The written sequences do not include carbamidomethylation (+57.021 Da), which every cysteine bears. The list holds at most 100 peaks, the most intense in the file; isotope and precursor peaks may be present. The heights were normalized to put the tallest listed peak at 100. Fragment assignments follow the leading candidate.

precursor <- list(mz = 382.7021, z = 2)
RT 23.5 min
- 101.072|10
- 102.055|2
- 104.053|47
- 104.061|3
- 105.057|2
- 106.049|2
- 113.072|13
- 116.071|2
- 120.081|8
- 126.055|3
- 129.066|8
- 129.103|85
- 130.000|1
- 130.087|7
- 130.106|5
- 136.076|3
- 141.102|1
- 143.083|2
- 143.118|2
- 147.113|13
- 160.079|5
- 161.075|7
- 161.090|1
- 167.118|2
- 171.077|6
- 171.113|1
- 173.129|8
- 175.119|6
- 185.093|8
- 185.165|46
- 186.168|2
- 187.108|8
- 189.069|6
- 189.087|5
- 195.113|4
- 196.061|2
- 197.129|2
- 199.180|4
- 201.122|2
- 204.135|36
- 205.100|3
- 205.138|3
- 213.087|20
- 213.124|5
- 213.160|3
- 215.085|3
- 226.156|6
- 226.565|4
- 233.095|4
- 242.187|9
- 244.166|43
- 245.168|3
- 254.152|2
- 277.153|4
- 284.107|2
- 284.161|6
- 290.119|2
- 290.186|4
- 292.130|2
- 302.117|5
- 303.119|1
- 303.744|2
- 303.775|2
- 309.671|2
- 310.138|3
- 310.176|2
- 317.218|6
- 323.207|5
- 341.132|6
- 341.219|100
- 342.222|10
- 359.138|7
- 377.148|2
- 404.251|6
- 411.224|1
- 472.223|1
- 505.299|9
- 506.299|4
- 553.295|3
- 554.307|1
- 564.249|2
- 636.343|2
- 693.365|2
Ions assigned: 204.135 is y2; 317.218 is y3; 404.251 is y4; 505.299 is y5; 636.343 is y6; 693.365 is y7; 129.066 is b2; 187.108 is y2-NH3; 309.671 is y6-H2O++; 101.072 is a2; 290.119 is internal-GMT; 377.148 is internal-GMTS; 104.053 is imm M; 105.057 is imm M 13C; 205.138 is y2 13C; 506.299 is y5 13C
Interpretation: AGMTSLKG 99%
Mods: none
Elemental formula: C31H57N9O11S
Mass error: -0.2 ppm
Bond coverage: 6 of 7
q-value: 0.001
From protein: Chaperonin containing TCP1 subunit 6 (CCT6, Q9VXQ5)
Protein positions: 526-533
Taxon: Drosophila melanogaster
Neutral mass: 763.390 Da
Order not fixed by the main ion series: K7-G8

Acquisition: Organism of origin: Drosophila melanogaster. Sample details: extract: affinity pull-down. Enzymatic digestion was performed using trypsin. Instrument: Q Exactive (fragmentation by HCD).